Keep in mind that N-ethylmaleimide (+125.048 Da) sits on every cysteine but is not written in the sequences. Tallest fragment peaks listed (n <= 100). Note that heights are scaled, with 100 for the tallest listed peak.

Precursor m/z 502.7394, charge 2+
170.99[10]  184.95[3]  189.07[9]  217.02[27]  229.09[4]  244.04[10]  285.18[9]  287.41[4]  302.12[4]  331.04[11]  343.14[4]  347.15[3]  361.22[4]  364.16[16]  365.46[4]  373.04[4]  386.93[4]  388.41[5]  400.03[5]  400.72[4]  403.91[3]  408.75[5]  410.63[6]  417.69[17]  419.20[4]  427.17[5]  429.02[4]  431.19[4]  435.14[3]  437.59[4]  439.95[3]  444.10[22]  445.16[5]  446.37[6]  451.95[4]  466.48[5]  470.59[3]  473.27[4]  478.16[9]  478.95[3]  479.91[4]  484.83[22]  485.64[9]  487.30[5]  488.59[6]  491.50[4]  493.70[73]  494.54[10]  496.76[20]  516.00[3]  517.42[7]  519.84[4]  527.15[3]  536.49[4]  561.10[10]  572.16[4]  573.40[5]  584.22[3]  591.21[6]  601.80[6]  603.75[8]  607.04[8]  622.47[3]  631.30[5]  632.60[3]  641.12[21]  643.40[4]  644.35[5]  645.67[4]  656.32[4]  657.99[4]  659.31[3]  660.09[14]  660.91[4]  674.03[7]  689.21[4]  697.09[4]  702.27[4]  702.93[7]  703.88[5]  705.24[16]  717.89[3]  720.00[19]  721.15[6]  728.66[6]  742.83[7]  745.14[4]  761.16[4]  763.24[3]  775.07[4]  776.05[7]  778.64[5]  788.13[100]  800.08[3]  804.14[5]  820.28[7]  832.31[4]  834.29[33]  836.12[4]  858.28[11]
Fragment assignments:
189.07 a(2)+
217.02 b(2)+
331.04 y(3)+
364.16 b(3)+
478.16 y(4)+
493.70 prec-H2O++
527.15 b(4)+
641.12 y(5)+
788.13 y(6)+
858.28 b(7)+
Best hit: SEFYFPSK
Confidence: probable
Molecular formula: C49H65N9O14; Mass error: -0.8 ppm; Explained intensity: 33%; Bond coverage: 5 of 7; Observed mass: 1003.464 Da; Residues the ladder does not order: S1-E2, P6-S7

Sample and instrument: The sample was digested using trypsin. Fragmentation by CID; spectra measured on Orbitrap Fusion Lumos. MS2 resolution: low (0.5 m/z tolerance).